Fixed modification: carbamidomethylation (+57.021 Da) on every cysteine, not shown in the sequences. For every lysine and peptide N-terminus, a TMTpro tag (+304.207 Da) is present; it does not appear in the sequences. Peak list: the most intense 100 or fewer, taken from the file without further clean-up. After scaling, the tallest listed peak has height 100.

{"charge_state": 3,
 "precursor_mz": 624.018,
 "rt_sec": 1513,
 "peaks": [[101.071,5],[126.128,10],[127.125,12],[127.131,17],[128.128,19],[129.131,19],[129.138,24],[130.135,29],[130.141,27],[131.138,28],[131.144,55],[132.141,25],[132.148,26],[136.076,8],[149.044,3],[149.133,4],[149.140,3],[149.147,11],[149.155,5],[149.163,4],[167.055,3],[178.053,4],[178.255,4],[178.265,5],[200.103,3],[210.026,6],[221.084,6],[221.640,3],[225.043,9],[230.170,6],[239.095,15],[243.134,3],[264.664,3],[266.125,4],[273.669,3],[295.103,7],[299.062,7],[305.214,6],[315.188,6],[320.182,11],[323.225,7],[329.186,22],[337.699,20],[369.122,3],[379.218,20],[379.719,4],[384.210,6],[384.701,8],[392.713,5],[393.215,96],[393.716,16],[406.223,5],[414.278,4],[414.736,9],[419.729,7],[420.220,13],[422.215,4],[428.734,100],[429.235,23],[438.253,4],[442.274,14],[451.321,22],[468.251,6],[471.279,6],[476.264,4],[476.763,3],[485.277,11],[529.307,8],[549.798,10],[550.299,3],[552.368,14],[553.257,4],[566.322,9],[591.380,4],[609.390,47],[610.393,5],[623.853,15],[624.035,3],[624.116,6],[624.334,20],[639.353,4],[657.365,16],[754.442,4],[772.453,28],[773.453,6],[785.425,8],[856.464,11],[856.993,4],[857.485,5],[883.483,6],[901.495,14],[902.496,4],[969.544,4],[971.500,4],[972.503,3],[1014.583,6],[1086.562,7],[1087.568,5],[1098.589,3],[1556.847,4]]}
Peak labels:
451.321	y1 +K
552.368	y2 +T
609.390	y3 +G
772.453	y4 +Y
901.495	y5 +E
1014.583	y6 +L
442.274	b1 +H
221.640	b1++
529.307	b2 +S
657.365	b3 +Q
329.186	b3++
785.425	b4 +Q
393.215	b4++
856.464	b5 +A
428.734	b5++
969.544	b6 +L
485.277	b6++
1098.589	b7 +E
549.798	b7++
591.380	y3-H2O
754.442	y4-H2O
883.483	y5-H2O
639.353	b3-H2O
320.182	b3-H2O++
384.210	b4-H2O++
384.701	b4-NH3++
419.729	b5-H2O++
420.220	b5-NH3++
414.278	a1
200.103	int. QA
243.134	int. LE
101.071	immonium Q
136.076	immonium Y
305.214	whole tag
126.128	tag reporter
127.125	tag reporter
127.131	tag reporter
128.128	tag reporter
129.131	tag reporter
129.138	tag reporter
130.135	tag reporter
130.141	tag reporter
131.138	tag reporter
131.144	tag reporter
132.141	tag reporter
132.148	tag reporter
393.716	b4++ isotope
429.235	b5++ isotope
550.299	b7++ isotope
610.393	y3 isotope
773.453	y4 isotope
902.496	y5 isotope
Call: HSQQALEYGTK - 99%
Formula: C70[13C]14H134N18[15N]4O25 | Calculated mass: 1869.0242 Da | Share of listed intensity explained: 74% | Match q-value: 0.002 | From protein: Succinate--CoA ligase [ADP/GDP-forming] subunit alpha, mitochondrial (Suclg1, Q9WUM5) | Residues: 71-81 | Species: Mus musculus

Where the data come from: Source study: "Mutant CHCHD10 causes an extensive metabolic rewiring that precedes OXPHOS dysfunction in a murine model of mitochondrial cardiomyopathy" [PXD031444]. The biological material was derived from Mus musculus. Experimental condition: material: heart. Proteins were subjected to digestion with trypsin. Recorded with HCD fragmentation (instrument: Orbitrap Fusion Lumos).